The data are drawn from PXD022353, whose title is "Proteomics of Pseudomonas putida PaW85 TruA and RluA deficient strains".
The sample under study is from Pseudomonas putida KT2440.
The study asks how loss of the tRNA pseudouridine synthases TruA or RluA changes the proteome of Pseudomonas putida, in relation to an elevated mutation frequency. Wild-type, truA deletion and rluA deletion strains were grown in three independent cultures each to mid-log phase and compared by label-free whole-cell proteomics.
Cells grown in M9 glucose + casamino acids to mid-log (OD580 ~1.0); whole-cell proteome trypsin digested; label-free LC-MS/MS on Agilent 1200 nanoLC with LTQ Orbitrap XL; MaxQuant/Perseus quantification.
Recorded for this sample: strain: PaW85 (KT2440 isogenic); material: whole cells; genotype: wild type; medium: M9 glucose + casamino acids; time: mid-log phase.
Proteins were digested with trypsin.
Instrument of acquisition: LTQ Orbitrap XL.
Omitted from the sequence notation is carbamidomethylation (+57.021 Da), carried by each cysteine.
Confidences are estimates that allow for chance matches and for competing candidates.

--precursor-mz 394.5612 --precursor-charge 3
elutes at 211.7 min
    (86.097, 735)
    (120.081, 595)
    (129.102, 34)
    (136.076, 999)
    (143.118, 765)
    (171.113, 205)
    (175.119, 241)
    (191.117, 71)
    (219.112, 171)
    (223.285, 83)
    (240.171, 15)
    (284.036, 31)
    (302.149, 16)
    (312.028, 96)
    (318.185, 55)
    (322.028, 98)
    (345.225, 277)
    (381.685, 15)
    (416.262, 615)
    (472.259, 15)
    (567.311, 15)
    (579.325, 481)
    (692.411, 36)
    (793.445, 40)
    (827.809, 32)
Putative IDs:
1. GLFATLYAAVR | 0.99
Formula: C56H88N14O14
Calculated monoisotopic mass: 1180.6604 Da
Mass error: +1.1 ppm
Organism: Pseudomonas putida
Order not shown by the fragments: G1-L2, A4-T5, A9-V10
Peak annotations: Y immonium at 136.076; a2 at 143.118; L/I immonium at 86.097; y4 at 416.262; F immonium at 120.081; y5 at 579.325; y3 at 345.225; y1 at 175.119; b2 at 171.113; FA internal at 219.112; FA-CO internal at 191.117; b3 at 318.185; y6 at 692.411; b5-H2O at 472.259